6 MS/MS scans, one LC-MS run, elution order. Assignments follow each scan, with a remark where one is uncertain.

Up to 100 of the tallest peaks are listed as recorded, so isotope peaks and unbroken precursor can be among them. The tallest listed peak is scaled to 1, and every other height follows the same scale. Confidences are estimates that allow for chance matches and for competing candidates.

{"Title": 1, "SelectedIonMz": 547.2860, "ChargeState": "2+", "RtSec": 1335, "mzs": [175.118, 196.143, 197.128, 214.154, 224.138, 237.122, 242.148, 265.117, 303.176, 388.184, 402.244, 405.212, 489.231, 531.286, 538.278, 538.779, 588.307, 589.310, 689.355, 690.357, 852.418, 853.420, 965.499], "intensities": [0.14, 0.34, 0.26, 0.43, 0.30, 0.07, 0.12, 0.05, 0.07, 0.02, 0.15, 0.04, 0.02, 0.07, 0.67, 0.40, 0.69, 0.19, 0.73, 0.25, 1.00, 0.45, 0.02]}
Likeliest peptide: QLYTGEVQR
Probability correct: 0.99
Modified residues: none | Elemental formula: C47H76N14O16 | Theoretical neutral mass: 1092.5564 Da | Explained intensity: 91%
Fragment annotation:
  852.418 y7+
  689.355 y6+
  588.307 y5+
  538.278 p-H2O++
  853.420 y7+ M+1
  214.154 a2+
  538.779 p-H2O++ M+1
  224.138 b2-H2O+
  690.357 y6+ M+1
  589.310 y5+ M+1
  402.244 y3+
  175.118 y1+
  242.148 b2+
  531.286 y4+
  303.176 y2+
  237.122 internal YT-CO
  265.117 internal YT
  405.212 b3+
  965.499 y8+
  489.231 b4-NH3+
  388.184 b3-NH3+

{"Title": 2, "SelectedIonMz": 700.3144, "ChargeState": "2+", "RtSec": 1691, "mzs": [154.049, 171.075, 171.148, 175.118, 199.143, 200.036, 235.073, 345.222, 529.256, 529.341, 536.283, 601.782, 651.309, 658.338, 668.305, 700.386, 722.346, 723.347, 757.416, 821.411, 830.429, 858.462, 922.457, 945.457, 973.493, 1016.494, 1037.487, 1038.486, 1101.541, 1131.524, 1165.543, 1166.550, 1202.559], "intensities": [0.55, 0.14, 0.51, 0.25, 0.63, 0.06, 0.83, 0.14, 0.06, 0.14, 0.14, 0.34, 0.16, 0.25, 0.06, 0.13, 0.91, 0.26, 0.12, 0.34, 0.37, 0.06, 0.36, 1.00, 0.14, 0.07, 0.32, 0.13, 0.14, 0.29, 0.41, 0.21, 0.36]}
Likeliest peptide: SM[Oxidation]QDTVADM[Oxidation]LTR
Probability correct: 0.99
Modified residues: oxidation on M2 and oxidation on M9 | Elemental formula: C54H94N16O23S2 | Theoretical neutral mass: 1398.6119 Da | Explained intensity: 50%
Fragment annotation:
  722.346 y6+
  235.073 b2+
  1165.543 y10+
  922.457 y8+
  821.411 y7+
  1037.487 y9+
  723.347 y6+ M+1
  175.118 y1+
  1166.550 y10+ M+1
  651.309 y5+
  171.075 b2-CH4SO+
  536.283 y4+
  973.493 y9-CH4SO+
  1101.541 y10-CH4SO+
  1038.486 y9+ M+1
  757.416 y7-CH4SO+
  858.462 y8-CH4SO+
  668.305 p-CH4SO++

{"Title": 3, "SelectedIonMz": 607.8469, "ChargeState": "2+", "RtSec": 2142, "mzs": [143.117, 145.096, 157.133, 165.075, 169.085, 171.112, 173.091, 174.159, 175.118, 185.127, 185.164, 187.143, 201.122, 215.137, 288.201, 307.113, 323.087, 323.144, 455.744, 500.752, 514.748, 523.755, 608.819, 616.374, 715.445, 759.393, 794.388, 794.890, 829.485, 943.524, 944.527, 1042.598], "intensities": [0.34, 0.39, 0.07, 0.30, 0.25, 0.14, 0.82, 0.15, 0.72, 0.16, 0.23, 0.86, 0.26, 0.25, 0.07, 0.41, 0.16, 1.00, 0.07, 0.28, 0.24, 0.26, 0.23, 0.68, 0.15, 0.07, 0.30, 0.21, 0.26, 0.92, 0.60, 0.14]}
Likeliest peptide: TAVNNVNTIIR
Probability correct: 0.50
Competing matches: TAVNNVNTLIR - 0.50
Fragment annotation under the best match:
  943.524 y8+
  187.143 internal TI-CO
  173.091 b2+
  175.118 y1+
  616.374 y5+
  944.527 y8+ M+1
  145.096 a2+
  143.117 internal AV-CO
  829.485 y7+
  215.137 internal TI
  715.445 y6+
  171.112 internal AV
  1042.598 y9+
  288.201 y2+

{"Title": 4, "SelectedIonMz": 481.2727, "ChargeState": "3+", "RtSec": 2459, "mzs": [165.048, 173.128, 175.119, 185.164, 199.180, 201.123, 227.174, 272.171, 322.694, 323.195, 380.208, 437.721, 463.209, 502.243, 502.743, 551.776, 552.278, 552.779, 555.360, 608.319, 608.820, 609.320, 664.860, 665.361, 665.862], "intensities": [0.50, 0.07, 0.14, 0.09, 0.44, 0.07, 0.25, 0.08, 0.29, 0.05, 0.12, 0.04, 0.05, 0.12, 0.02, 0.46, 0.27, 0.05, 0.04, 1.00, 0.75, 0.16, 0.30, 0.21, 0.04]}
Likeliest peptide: ILIVEDDERLAR
Probability correct: 0.99
Modified residues: none | Elemental formula: C62H108N18O21 | Theoretical neutral mass: 1440.7936 Da | Explained intensity: 84%
Fragment annotation:
  608.319 y10++
  608.820 y10++ M+1
  551.776 y9++
  199.180 a2+
  664.860 y11++
  322.694 y5++
  552.278 y9++ M+1
  227.174 b2+
  665.361 y11++ M+1
  609.320 y10++ M+2
  175.119 y1+
  502.243 y8++
  380.208 y6++
  552.779 y9++ M+2
  323.195 y5++ M+1
  437.721 y7++
  665.862 y11++ M+2
  502.743 y8++ M+1

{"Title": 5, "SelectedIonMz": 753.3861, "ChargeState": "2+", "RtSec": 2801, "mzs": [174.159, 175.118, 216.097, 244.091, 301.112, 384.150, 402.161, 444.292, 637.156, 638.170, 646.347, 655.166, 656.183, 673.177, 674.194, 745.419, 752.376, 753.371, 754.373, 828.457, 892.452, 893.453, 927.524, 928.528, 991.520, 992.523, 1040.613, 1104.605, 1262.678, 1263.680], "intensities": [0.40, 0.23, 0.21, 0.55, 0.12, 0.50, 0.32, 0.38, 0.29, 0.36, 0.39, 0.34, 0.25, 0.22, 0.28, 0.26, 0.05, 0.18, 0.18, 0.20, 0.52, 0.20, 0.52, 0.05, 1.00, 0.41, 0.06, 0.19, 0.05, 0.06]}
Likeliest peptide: NEGTIVM[Oxidation]VSDGIVR
Probability correct: 0.99
Modified residues: oxidation on M7 | Elemental formula: C62H108N18O23S | Theoretical neutral mass: 1504.7555 Da | Explained intensity: 70%
Fragment annotation:
  991.520 y9+
  244.091 b2+
  927.524 y9-CH4SO+
  892.452 y8+
  384.150 b4-H2O+
  992.523 y9+ M+1
  646.347 y6+
  444.292 y4+
  402.161 b4+
  745.419 y7+
  175.118 y1+
  216.097 a2+
  828.457 y8-CH4SO+
  893.453 y8+ M+1
  1104.605 y10+
  301.112 b3+
  1263.680 y12+ M+1
  928.528 y9-CH4SO+ M+1
  1262.678 y12+

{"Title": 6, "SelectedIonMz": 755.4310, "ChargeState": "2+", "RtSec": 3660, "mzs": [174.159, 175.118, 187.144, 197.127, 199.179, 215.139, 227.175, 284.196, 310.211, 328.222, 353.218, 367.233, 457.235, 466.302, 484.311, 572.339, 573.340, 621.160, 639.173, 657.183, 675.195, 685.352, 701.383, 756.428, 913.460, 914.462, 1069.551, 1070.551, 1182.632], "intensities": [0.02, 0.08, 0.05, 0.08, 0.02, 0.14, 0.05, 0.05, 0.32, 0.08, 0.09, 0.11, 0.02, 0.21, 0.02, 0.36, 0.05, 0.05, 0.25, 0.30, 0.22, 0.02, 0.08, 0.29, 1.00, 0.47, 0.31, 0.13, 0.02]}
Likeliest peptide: LTILGVPDEPGIASK
Probability correct: 0.90
Modified residues: none | Elemental formula: C68H116N16O22 | Theoretical neutral mass: 1508.8450 Da | Explained intensity: 68%
Fragment annotation:
  913.460 y9+
  914.462 y9+ M+1
  572.339 y6+
  310.211 b3-H2O+
  1069.551 y11+
  215.139 b2+
  1070.551 y11+ M+1
  367.233 internal LGVP
  701.383 y7+
  328.222 b3+
  197.127 b2-H2O+
  187.144 a2+
  573.340 y6+ M+1
  284.196 internal ILG
  227.175 internal IL
  457.235 y9++
  199.179 internal IL-CO
  1182.632 y12+

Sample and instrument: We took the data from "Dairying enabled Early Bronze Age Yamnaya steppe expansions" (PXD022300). Calculus decalcified in EDTA; proteins digested with trypsin by filter-aided sample preparation or SP3; C18 StageTip cleanup; nanoLC-MS/MS on a C18 HSS T3 column, data-dependent HCD on a Q Exactive HF or a Q Exactive. Sample details: organism: Homo sapiens; material: dental calculus (ancient). Digestion: trypsin. The instrument used was Q Exactive HF.